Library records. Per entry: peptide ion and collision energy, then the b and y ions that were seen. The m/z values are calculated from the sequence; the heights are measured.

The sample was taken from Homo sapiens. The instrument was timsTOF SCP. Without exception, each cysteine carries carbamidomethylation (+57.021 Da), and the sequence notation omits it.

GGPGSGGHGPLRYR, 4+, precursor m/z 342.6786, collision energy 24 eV
> mz:338.18 intensity:89 annotation:y2
> mz:381.22 intensity:664 annotation:y6++
> mz:449.75 intensity:634 annotation:y7++
> mz:478.26 intensity:1000 annotation:y8++
> mz:506.78 intensity:673 annotation:y9++
> mz:550.29 intensity:515 annotation:y10++
> mz:578.80 intensity:664 annotation:y11++
> mz:607.37 intensity:89 annotation:y4
> mz:704.42 intensity:584 annotation:y5
> mz:761.44 intensity:475 annotation:y6
> mz:1099.58 intensity:238 annotation:y10

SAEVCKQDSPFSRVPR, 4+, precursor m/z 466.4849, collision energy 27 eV
> mz:272.17 intensity:504 annotation:y2
> mz:288.12 intensity:435 annotation:b3
> mz:371.24 intensity:397 annotation:y3
> mz:381.22 intensity:305 annotation:y6++
> mz:402.19 intensity:435 annotation:b7++
> mz:429.75 intensity:1000 annotation:y7++
> mz:473.27 intensity:542 annotation:y8++
> mz:530.78 intensity:710 annotation:y9++
> mz:594.81 intensity:473 annotation:y10++
> mz:658.86 intensity:519 annotation:y11++
> mz:738.87 intensity:267 annotation:y12++
> mz:761.44 intensity:550 annotation:y6
> mz:788.41 intensity:76 annotation:y13++
> mz:852.93 intensity:634 annotation:y14++
> mz:858.49 intensity:290 annotation:y7
> mz:945.53 intensity:588 annotation:y8

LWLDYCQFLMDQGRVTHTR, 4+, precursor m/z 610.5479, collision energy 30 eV
> mz:300.17 intensity:949 annotation:b2
> mz:385.23 intensity:384 annotation:y6++
> mz:413.23 intensity:442 annotation:y3
> mz:413.25 intensity:551 annotation:b3
> mz:477.77 intensity:1000 annotation:y8++
> mz:514.27 intensity:623 annotation:y4
> mz:528.28 intensity:768 annotation:b4
> mz:535.28 intensity:747 annotation:y9++
> mz:600.80 intensity:580 annotation:y10++
> mz:613.34 intensity:449 annotation:y5
> mz:657.34 intensity:913 annotation:y11++
> mz:730.88 intensity:522 annotation:y12++
> mz:794.90 intensity:522 annotation:y13++
> mz:874.92 intensity:145 annotation:y14++
> mz:956.45 intensity:72 annotation:y15++
> mz:1013.96 intensity:427 annotation:y16++
> mz:1013.98 intensity:283 annotation:b16++

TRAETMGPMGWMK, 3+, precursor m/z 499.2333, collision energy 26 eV
> mz:261.13 intensity:640 annotation:y4++
> mz:278.15 intensity:465 annotation:y2
> mz:329.19 intensity:1000 annotation:b3
> mz:375.18 intensity:314 annotation:y6++
> mz:458.24 intensity:349 annotation:b4
> mz:469.21 intensity:732 annotation:y8++
> mz:521.25 intensity:465 annotation:y4
> mz:559.28 intensity:977 annotation:b5
> mz:584.25 intensity:221 annotation:y10++
> mz:652.29 intensity:582 annotation:y5
> mz:690.32 intensity:558 annotation:b6
> mz:747.35 intensity:477 annotation:b7
> mz:749.35 intensity:407 annotation:y6
> mz:806.37 intensity:430 annotation:y7

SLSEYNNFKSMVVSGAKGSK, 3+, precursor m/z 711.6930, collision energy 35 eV
> mz:291.17 intensity:66 annotation:y3
> mz:367.21 intensity:606 annotation:y8++
> mz:417.20 intensity:621 annotation:b4
> mz:419.26 intensity:380 annotation:y4
> mz:490.30 intensity:489 annotation:y5
> mz:525.78 intensity:606 annotation:y11++
> mz:547.32 intensity:810 annotation:y6
> mz:634.35 intensity:328 annotation:y7
> mz:651.30 intensity:277 annotation:b11++
> mz:663.37 intensity:628 annotation:y13++
> mz:720.39 intensity:474 annotation:y14++
> mz:733.42 intensity:657 annotation:y8
> mz:832.49 intensity:168 annotation:y9
> mz:858.94 intensity:409 annotation:y16++
> mz:923.46 intensity:1000 annotation:y17++
> mz:963.53 intensity:285 annotation:y10
> mz:966.98 intensity:511 annotation:y18++
> mz:1170.54 intensity:168 annotation:b10
> mz:1325.72 intensity:358 annotation:y13

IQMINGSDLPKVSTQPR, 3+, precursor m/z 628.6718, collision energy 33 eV
> mz:242.15 intensity:575 annotation:b2
> mz:251.14 intensity:425 annotation:y4++
> mz:272.17 intensity:418 annotation:y2
> mz:373.19 intensity:667 annotation:b3
> mz:408.24 intensity:510 annotation:y7++
> mz:456.77 intensity:536 annotation:y8++
> mz:501.28 intensity:137 annotation:y4
> mz:513.31 intensity:431 annotation:y9++
> mz:588.31 intensity:464 annotation:y5
> mz:599.32 intensity:235 annotation:b11++
> mz:642.85 intensity:497 annotation:y12++
> mz:687.38 intensity:516 annotation:y6
> mz:699.87 intensity:1000 annotation:y13++
> mz:756.41 intensity:281 annotation:y14++
> mz:815.47 intensity:516 annotation:y7
> mz:821.93 intensity:418 annotation:y15++
> mz:855.45 intensity:294 annotation:b16++
> mz:885.96 intensity:379 annotation:y16++
> mz:912.53 intensity:307 annotation:y8
> mz:972.48 intensity:261 annotation:b9
> mz:1025.61 intensity:196 annotation:y9

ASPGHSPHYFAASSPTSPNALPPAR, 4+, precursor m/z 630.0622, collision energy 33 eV
> mz:220.63 intensity:330 annotation:y4++
> mz:246.16 intensity:37 annotation:y2
> mz:277.18 intensity:146 annotation:y5++
> mz:343.21 intensity:231 annotation:y3
> mz:386.18 intensity:271 annotation:b8++
> mz:418.24 intensity:289 annotation:y8++
> mz:440.26 intensity:1000 annotation:y4
> mz:450.21 intensity:216 annotation:b5
> mz:467.71 intensity:223 annotation:b9++
> mz:537.24 intensity:168 annotation:b6
> mz:541.25 intensity:505 annotation:b10++
> mz:553.35 intensity:289 annotation:y5
> mz:576.76 intensity:289 annotation:b11++
> mz:612.28 intensity:583 annotation:b12++
> mz:624.38 intensity:271 annotation:y6
> mz:655.80 intensity:234 annotation:b13++
> mz:699.32 intensity:216 annotation:b14++
> mz:738.43 intensity:103 annotation:y7
> mz:771.35 intensity:88 annotation:b8
> mz:792.41 intensity:194 annotation:y16++
> mz:798.37 intensity:143 annotation:b16++
> mz:835.48 intensity:33 annotation:y8
> mz:922.51 intensity:139 annotation:y9
> mz:934.42 intensity:267 annotation:b9
> mz:982.95 intensity:282 annotation:b20++

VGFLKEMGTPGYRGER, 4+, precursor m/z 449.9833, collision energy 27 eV
> mz:361.18 intensity:521 annotation:y3
> mz:369.19 intensity:324 annotation:y6++
> mz:417.71 intensity:662 annotation:y7++
> mz:468.24 intensity:451 annotation:y8++
> mz:496.75 intensity:380 annotation:y9++
> mz:562.27 intensity:922 annotation:y10++
> mz:626.79 intensity:260 annotation:y11++
> mz:674.39 intensity:148 annotation:b6
> mz:690.84 intensity:1000 annotation:y12++
> mz:747.38 intensity:359 annotation:y13++
> mz:747.38 intensity:430 annotation:b14++
> mz:834.42 intensity:85 annotation:y7

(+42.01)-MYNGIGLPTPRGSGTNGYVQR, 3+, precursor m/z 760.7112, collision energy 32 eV
> mz:337.12 intensity:173 annotation:b2
> mz:451.16 intensity:321 annotation:b3
> mz:508.19 intensity:642 annotation:b4
> mz:621.27 intensity:475 annotation:b5
> mz:622.33 intensity:278 annotation:y5
> mz:646.33 intensity:309 annotation:y12++
> mz:678.29 intensity:574 annotation:b6
> mz:696.85 intensity:383 annotation:y13++
> mz:736.37 intensity:389 annotation:y6
> mz:745.38 intensity:1000 annotation:y14++
> mz:791.38 intensity:68 annotation:b7
> mz:801.92 intensity:389 annotation:y15++
> mz:830.43 intensity:944 annotation:y16++
> mz:837.42 intensity:352 annotation:y7
> mz:886.97 intensity:358 annotation:y17++
> mz:894.44 intensity:241 annotation:y8
> mz:915.48 intensity:321 annotation:y18++
> mz:939.94 intensity:333 annotation:b18++
> mz:972.51 intensity:259 annotation:y19++
> mz:1038.50 intensity:216 annotation:y10
> mz:1054.04 intensity:216 annotation:y20++

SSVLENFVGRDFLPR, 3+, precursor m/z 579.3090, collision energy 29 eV
> mz:272.17 intensity:517 annotation:y2
> mz:274.14 intensity:398 annotation:b3
> mz:387.22 intensity:415 annotation:b4
> mz:430.74 intensity:729 annotation:y7++
> mz:480.27 intensity:602 annotation:y8++
> mz:516.27 intensity:246 annotation:b5
> mz:532.32 intensity:441 annotation:y4
> mz:610.83 intensity:813 annotation:y10++
> mz:675.35 intensity:966 annotation:y11++
> mz:731.89 intensity:1000 annotation:y12++
> mz:732.88 intensity:712 annotation:b13++
> mz:781.43 intensity:551 annotation:y13++

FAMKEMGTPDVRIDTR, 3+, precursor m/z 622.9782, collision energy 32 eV
> mz:219.11 intensity:360 annotation:b2
> mz:276.17 intensity:1000 annotation:y2
> mz:350.15 intensity:194 annotation:b3
> mz:380.23 intensity:540 annotation:y6++
> mz:391.19 intensity:295 annotation:y3
> mz:448.70 intensity:511 annotation:b8++
> mz:478.25 intensity:698 annotation:b4
> mz:486.27 intensity:640 annotation:y8++
> mz:504.28 intensity:425 annotation:y4
> mz:536.79 intensity:619 annotation:y9++
> mz:565.30 intensity:309 annotation:y10++
> mz:607.29 intensity:309 annotation:b5
> mz:630.82 intensity:698 annotation:y11++
> mz:660.38 intensity:144 annotation:y5
> mz:695.34 intensity:611 annotation:y12++
> mz:738.33 intensity:187 annotation:b6
> mz:759.39 intensity:626 annotation:y13++
> mz:759.45 intensity:345 annotation:y6
> mz:795.35 intensity:353 annotation:b7
> mz:796.38 intensity:324 annotation:b14++
> mz:824.91 intensity:345 annotation:y14++
> mz:860.43 intensity:417 annotation:y15++
> mz:971.53 intensity:345 annotation:y8
> mz:1108.48 intensity:360 annotation:b10

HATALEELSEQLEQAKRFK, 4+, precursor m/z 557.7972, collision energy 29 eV
> mz:310.15 intensity:231 annotation:b3
> mz:312.16 intensity:485 annotation:b6++
> mz:376.68 intensity:708 annotation:b7++
> mz:381.19 intensity:546 annotation:b4
> mz:450.28 intensity:254 annotation:y3
> mz:453.76 intensity:323 annotation:y7++
> mz:494.27 intensity:800 annotation:b5
> mz:510.30 intensity:1000 annotation:y8++
> mz:578.38 intensity:569 annotation:y4
> mz:623.31 intensity:315 annotation:b6
> mz:638.85 intensity:569 annotation:y10++
> mz:649.41 intensity:300 annotation:y5
> mz:682.37 intensity:492 annotation:y11++
> mz:738.91 intensity:369 annotation:y12++
> mz:752.36 intensity:569 annotation:b7
> mz:777.47 intensity:200 annotation:y6
> mz:803.43 intensity:461 annotation:y13++
> mz:865.44 intensity:400 annotation:b8
> mz:906.52 intensity:169 annotation:y7
> mz:924.50 intensity:516 annotation:y15++
> mz:1019.60 intensity:154 annotation:y8

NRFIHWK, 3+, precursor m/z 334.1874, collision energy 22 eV
> mz:333.19 intensity:479 annotation:y2
> mz:418.22 intensity:835 annotation:b3
> mz:470.25 intensity:1000 annotation:y3
> mz:531.30 intensity:767 annotation:b4
> mz:583.34 intensity:603 annotation:y4
> mz:668.36 intensity:753 annotation:b5